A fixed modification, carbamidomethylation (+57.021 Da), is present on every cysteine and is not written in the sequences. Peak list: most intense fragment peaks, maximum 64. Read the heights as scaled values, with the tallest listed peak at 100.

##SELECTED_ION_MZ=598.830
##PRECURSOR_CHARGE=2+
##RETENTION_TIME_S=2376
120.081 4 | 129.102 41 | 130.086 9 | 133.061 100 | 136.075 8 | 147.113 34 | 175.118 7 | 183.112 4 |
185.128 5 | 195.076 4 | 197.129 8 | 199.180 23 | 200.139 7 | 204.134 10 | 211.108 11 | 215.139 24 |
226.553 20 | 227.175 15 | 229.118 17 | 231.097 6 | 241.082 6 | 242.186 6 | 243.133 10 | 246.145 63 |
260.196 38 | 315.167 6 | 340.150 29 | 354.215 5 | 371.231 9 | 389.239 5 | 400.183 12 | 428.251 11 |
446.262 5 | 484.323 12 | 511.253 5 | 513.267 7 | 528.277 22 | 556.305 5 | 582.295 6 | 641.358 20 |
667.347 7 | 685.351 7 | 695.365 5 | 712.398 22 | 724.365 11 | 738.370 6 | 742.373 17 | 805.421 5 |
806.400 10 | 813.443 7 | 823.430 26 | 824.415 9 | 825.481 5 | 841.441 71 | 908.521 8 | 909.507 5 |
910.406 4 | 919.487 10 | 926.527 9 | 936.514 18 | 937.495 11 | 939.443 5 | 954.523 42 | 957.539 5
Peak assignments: 129.102 y1-18; 130.086 y1-17; 147.113 y1; 185.128 b2; 428.251 y4; 641.358 y6
Peptide matches:
  IAEELNVPPSK (low, 60%)
  other (low, 40%)
Observed mass: 1195.645 Da

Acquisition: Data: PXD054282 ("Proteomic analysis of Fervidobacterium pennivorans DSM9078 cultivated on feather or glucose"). The sample derives from Fervidobacterium pennivorans DSM 9078. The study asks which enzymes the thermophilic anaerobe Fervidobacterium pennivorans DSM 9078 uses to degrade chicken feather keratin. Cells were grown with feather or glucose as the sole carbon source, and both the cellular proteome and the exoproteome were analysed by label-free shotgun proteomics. Conditions of this sample: strain: DSM 9078; genome: CP003260. Digest: trypsin. Run on Orbitrap Exploris 480.